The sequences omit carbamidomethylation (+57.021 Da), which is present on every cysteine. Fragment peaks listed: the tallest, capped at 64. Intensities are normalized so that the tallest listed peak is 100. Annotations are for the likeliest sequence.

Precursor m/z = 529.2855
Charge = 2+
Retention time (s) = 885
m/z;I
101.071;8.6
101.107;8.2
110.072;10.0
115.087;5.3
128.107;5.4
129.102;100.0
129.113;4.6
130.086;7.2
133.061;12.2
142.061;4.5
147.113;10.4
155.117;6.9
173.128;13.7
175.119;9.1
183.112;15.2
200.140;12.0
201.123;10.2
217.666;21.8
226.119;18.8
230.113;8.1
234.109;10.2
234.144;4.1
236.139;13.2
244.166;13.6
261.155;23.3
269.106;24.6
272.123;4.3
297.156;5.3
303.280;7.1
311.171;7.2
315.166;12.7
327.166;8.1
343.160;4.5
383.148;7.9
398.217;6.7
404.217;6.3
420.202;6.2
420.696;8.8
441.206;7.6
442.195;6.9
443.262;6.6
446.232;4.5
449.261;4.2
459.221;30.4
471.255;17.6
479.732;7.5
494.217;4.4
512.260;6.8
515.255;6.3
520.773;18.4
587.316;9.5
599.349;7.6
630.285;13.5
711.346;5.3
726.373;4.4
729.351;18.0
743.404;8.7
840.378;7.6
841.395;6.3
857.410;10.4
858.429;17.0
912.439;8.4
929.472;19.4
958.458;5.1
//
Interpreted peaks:
y1: 133.061
y2: 234.109
y4: 459.221
y5: 587.316
y7: 743.404
y8: 858.429
y9: 929.472
b2: 200.140
b3: 315.166
b5: 471.255
b6: 599.349
y4-18: 441.206
y4-17: 442.195
y7-17: 726.373
y8-17: 841.395
y9-17: 912.439
b2-17: 183.112
b3-18: 297.156
b8-17^2+: 404.217
a1: 101.107
a5: 443.262
precursor-17^2+: 520.773
int. DGV: 272.123
int. PQT: 327.166
int. ADGV: 343.160
immonium Q: 101.071
Interpretation: KADGVKPQTN [very high]
Elemental formula: C44H76N14O16
Calculated monoisotopic mass: 1056.5564 Da
Mass error: +0.1 ppm
Explained intensity: 38%
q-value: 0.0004
Protein: Calcium/calmodulin-dependent protein kinase type II subunit beta (CAMK2B, Q13554)
Order not fixed by the main ion series: G4-V5, P7-Q8

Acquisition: The sample was obtained from Homo sapiens. Experimental condition: material: brain tissue; clinical group: idiopathic Parkinson's disease. The digestion used trypsin. Data were collected with HCD fragmentation on Q Exactive HF.